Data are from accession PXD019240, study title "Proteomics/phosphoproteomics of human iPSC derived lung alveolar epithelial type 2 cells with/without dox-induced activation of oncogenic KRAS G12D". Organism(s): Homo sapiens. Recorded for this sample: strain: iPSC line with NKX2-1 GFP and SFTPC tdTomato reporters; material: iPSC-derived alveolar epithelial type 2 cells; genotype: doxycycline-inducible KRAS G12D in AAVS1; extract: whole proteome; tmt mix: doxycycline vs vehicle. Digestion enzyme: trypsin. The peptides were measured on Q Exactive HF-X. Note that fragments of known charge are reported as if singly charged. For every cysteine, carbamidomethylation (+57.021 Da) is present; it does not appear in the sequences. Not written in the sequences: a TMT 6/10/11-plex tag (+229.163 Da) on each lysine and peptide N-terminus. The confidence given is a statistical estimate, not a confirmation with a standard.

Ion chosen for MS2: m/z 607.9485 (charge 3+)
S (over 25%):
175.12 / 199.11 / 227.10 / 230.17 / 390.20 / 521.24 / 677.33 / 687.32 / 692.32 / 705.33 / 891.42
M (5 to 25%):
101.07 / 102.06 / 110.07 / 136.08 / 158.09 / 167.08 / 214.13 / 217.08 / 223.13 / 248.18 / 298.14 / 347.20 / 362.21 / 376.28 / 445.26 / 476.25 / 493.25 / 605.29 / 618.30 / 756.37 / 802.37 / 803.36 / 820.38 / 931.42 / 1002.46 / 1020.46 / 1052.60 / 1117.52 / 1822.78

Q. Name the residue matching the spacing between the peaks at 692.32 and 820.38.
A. The distance between the peaks is 128.06, which fits the residue mass of glutamine (Q), 128.06.

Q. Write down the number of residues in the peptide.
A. 14 residues in total.

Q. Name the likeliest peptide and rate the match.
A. CMPSPEAQSEETAR
Probability correct: 99%
Not ruled out: n/a

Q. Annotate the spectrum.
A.
ion	m/z
Q immonium	101.07
E immonium	102.06
y1-NH3+	158.09
y1+	175.12
internal-PE-CO	199.11
internal-SE	217.08
internal-PE	227.10
cleaved tag	230.17
internal-PEA	298.14
y3+	347.20
a1+	362.21
b1+	390.20
y4+	476.25
a2+	493.25
b2+	521.24
y5+	605.29
b3+	618.30
a4+	677.33
b4-H2O+	687.32
y6+	692.32
b4+	705.33
y7-NH3+	803.36
y7+	820.38
y8+	891.42
b6+	931.42
b7+	1002.46
y9+	1020.46
y10+	1117.52

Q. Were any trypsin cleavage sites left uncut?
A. Missed sites: 0.

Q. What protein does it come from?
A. WW domain-containing oxidoreductase (WWOX, Q9NZC7), residues 382 to 395.

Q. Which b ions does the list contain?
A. b1, b2, b3, b4, b6 and b7.